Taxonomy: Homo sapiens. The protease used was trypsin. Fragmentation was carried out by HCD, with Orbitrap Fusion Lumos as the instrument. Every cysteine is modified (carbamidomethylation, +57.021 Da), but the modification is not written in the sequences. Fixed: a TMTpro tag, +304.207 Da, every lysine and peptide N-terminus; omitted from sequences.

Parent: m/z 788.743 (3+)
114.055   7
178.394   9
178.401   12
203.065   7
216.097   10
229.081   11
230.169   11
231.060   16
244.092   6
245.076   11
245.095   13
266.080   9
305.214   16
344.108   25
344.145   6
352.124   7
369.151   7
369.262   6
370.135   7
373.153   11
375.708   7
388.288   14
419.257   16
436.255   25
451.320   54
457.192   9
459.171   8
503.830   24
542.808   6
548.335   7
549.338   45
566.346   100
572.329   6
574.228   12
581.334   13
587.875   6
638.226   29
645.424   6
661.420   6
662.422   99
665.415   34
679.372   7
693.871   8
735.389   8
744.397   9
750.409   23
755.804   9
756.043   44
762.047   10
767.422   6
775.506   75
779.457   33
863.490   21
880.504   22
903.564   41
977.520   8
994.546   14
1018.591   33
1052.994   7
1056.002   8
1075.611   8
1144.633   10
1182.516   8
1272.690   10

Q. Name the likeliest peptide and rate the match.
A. MILIQDGS[Phospho]QNTNVDK, 0.99

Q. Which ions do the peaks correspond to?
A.
- y2, 566.346
- b3, 662.422
- b4, 775.506
- y1, 451.320
- b2, 549.338
- b5, 903.564
- y3, 665.415
- b6, 1018.591
- y4, 779.457
- b1, 436.255
- y5, 880.504
- cleaved tag, 305.214
- y6, 994.546
- b9-H3PO4, 1272.690
- internal NT, 216.097
- b8-H3PO4, 1144.633
- b7, 1075.611
- y6-NH3, 977.520
- y2-H2O, 548.335
- internal QD, 244.092

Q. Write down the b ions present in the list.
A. b1, b2, b3, b4, b5, b6 and b7.

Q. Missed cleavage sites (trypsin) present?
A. No site was missed.

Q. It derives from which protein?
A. Far upstream element-binding protein 2 (KHSRP, Q92945), residues 267 to 281.